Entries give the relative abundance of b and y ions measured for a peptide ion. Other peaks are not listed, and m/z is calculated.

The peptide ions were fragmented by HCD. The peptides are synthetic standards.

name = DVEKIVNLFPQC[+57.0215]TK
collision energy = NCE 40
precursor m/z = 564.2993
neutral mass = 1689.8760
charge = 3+
(147.113,18) = y_1, (215.103,13) = b_2, (248.160,6) = y_2, (317.155,21) = y_5 2+, (344.145,6) = b_3, (408.191,45) = y_3, (472.240,7) = b_4, (536.250,11) = y_4, (585.324,18) = b_5, (633.302,100) = y_5
(684.393,11) = b_6, (780.371,8) = y_6, (798.436,16) = b_7, (911.520,7) = b_8

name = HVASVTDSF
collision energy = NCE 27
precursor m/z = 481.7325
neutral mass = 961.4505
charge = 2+
(166.086,100) = y_1, (237.135,16) = b_2, (253.118,28) = y_2, (308.172,4) = b_3, (395.204,9) = b_4, (399.193,3) = b_8 2+, (494.272,17) = b_5, (595.320,13) = b_6, (710.347,40) = b_7, (797.379,22) = b_8

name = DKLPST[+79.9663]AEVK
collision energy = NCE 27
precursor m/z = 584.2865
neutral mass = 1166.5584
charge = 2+
(147.113,11) = y_1, (244.129,39) = b_2, (246.181,11) = y_2, (357.213,53) = b_3, (375.224,2) = y_3, (406.184,3) = y_7 2+, (446.261,8) = y_4, (462.726,3) = y_8 2+, (526.773,15) = y_9 2+, (811.360,100) = y_7
(922.392,4) = b_8, (924.444,29) = y_8

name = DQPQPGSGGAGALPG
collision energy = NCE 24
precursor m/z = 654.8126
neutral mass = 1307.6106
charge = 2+
(173.092,100) = y_2, (244.093,7) = b_2, (286.176,5) = y_3, (469.204,7) = b_4, (710.310,2) = b_7, (840.421,14) = y_11, (895.390,2) = b_10, (952.412,1) = b_11, (1023.449,12) = b_12, (1065.532,4) = y_13
(1136.533,31) = b_13

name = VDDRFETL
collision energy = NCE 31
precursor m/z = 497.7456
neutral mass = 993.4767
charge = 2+
(132.102,61) = y_1, (215.103,24) = b_2, (233.150,61) = y_2, (330.130,1) = b_3, (381.674,10) = b_6 2+, (432.198,8) = b_7 2+, (486.231,12) = b_4, (633.299,12) = b_5, (665.362,8) = y_5, (762.342,100) = b_6
(780.389,47) = y_6, (863.389,53) = b_7, (895.416,88) = y_7

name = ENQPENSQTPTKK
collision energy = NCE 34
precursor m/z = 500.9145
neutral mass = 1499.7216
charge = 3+
(147.113,15) = y_1, (237.158,4) = y_4 2+, (244.093,11) = b_2, (275.208,9) = y_2, (287.682,1) = y_5 2+, (372.151,6) = b_3, (376.255,7) = y_3, (395.227,7) = y_7 2+, (452.248,7) = y_8 2+, (473.308,52) = y_4
(516.770,7) = y_9 2+, (565.296,100) = y_10 2+, (574.356,22) = y_5, (702.414,7) = y_6, (789.446,12) = y_7, (903.489,25) = y_8, (1032.532,12) = y_9, (1129.585,2) = y_10

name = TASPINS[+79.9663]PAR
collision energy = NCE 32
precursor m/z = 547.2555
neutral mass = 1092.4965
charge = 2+
(173.092,65) = b_2, (175.119,34) = y_1, (260.124,19) = b_3, (343.209,43) = y_3, (369.171,4) = y_6 2+, (417.697,100) = y_7 2+, (461.213,36) = y_8 2+, (510.207,6) = y_4, (624.250,42) = y_5, (737.334,27) = y_6
(834.387,64) = y_7, (921.419,31) = y_8

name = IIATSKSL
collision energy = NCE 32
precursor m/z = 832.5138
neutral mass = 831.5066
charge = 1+
(227.175,100) = b_2, (298.213,79) = b_3, (347.229,70) = y_3, (399.260,33) = b_4, (434.261,58) = y_4, (486.292,13) = b_5, (535.309,53) = y_5, (606.346,53) = y_6, (614.387,31) = b_6, (701.419,82) = b_7
(719.430,12) = y_7

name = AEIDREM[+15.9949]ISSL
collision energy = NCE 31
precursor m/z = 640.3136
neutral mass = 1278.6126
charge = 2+
(132.102,42) = y_1, (201.087,75) = b_2, (219.134,92) = y_2, (306.166,19) = y_3, (314.171,6) = b_3, (357.674,5) = b_6 2+, (429.198,3) = b_4, (431.192,33) = b_7 2+, (487.734,6) = b_8 2+, (531.250,12) = b_9 2+
(574.766,3) = b_10 2+, (585.299,9) = b_5, (714.342,20) = b_6, (851.429,4) = y_7, (861.377,100) = b_7, (966.456,19) = y_8, (974.461,55) = b_8, (1061.493,53) = b_9, (1079.540,29) = y_9, (1148.525,19) = b_10

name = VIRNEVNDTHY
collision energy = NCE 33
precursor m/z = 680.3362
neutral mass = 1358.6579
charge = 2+
(182.081,1) = y_1, (213.160,3) = b_2, (319.140,46) = y_2, (369.261,5) = b_3, (420.188,22) = y_3, (470.746,4) = b_8 2+, (483.304,2) = b_4, (521.270,4) = b_9 2+, (535.215,3) = y_4, (574.260,1) = y_9 2+
(589.799,21) = b_10 2+, (612.346,12) = b_5, (630.802,2) = y_10 2+, (711.415,12) = b_6, (748.326,2) = y_6, (825.458,10) = b_7, (940.485,100) = b_8, (991.412,3) = y_8, (1041.532,61) = b_9, (1178.591,1) = b_10

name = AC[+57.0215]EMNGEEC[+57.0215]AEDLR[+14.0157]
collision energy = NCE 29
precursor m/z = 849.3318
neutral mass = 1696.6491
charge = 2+
(189.135,25) = y_1, (232.075,68) = b_2, (302.219,70) = y_2, (361.118,100) = b_3, (417.246,21) = y_3, (492.158,15) = b_4, (546.288,13) = y_4, (617.325,15) = y_5, (777.356,35) = y_6, (906.399,40) = y_7
(1035.441,20) = y_8, (1092.463,42) = y_9, (1206.505,15) = y_10

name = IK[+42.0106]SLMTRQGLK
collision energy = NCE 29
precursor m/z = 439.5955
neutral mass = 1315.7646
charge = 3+
(147.113,17) = y_1, (260.197,2) = y_2, (284.197,16) = b_2, (317.218,2) = y_3, (371.229,8) = b_3, (417.237,11) = y_7 2+, (445.277,2) = y_4, (473.779,10) = y_8 2+, (517.295,93) = y_9 2+, (529.295,7) = b_9 2+
(601.378,3) = y_5, (602.348,100) = y_10 2+, (702.426,13) = y_6, (833.466,22) = y_7, (946.550,9) = y_8, (1033.582,7) = y_9, (1057.582,9) = b_9

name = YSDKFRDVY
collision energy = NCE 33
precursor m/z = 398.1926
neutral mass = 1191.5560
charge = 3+
(182.081,100) = y_1, (251.103,11) = b_2, (281.150,6) = y_2, (366.130,2) = b_3, (399.201,2) = b_6 2+, (414.224,21) = y_6 2+, (456.714,35) = b_7 2+, (471.738,11) = y_7 2+, (506.248,5) = b_8 2+, (515.254,30) = y_8 2+
(552.278,25) = y_4, (699.346,93) = y_5, (827.441,29) = y_6, (912.421,3) = b_7, (942.468,5) = y_7